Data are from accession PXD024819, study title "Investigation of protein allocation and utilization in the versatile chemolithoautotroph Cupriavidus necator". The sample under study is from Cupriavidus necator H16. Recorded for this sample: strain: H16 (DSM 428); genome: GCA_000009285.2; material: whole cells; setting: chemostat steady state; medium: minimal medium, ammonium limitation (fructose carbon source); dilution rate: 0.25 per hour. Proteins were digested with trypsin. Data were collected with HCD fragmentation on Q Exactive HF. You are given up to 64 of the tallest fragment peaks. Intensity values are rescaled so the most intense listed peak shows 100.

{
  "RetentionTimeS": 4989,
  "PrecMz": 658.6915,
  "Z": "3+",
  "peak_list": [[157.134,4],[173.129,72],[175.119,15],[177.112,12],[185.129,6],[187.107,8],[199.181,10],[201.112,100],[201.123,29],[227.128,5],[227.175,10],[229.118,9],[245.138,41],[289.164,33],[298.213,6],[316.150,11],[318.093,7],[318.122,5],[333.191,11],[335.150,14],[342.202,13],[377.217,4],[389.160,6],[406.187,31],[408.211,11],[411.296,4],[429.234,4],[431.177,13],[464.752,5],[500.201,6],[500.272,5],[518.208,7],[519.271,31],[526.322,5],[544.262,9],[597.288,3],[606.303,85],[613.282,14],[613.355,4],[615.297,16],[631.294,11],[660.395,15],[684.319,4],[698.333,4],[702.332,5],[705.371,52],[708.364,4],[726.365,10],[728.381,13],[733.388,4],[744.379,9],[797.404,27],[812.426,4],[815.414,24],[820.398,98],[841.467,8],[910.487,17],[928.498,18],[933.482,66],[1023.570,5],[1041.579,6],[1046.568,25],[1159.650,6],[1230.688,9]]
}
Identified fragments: 175.119 -> y1; 335.150 -> y2; 406.187 -> y3; 519.271 -> y4; 606.303 -> y5; 705.371 -> y6; 820.398 -> y7; 933.482 -> y8; 1046.568 -> y9; 1159.650 -> y10; 1230.688 -> y11; 201.123 -> b2; 316.150 -> b3; 518.208 -> b5; 631.294 -> b6; 744.379 -> b7; 815.414 -> b8; 928.498 -> b9; 1041.579 -> b10; 318.122 -> y2-NH3; 389.160 -> y3-NH3; 500.201 -> b5-H2O; 613.282 -> b6-H2O; 726.365 -> b7-H2O; 797.404 -> b8-H2O; 910.487 -> b9-H2O; 1023.570 -> b10-H2O; 173.129 -> a2; 157.134 -> internal-IA-CO; 185.129 -> internal-IA; 187.107 -> internal-VS; 199.181 -> internal-LI-CO; 227.175 -> internal-LI; 229.118 -> internal-DL; 298.213 -> internal-LIA; 318.093 -> internal-DSD; 342.202 -> internal-DLI; 411.296 -> internal-LIAL; 429.234 -> internal-SDLI; 431.177 -> internal-DSDL
Best candidate: TVDSDLIALLLDVSIAC[+57.0215]R (0.99)
Molecular formula: C85H148N22O29S; Monoisotopic mass: 1973.0503 Da; Precursor error: +1.2 ppm; Explained intensity: 71%; Bonds covered: 15 of 17; Precursor neutral mass: 1973.053 Da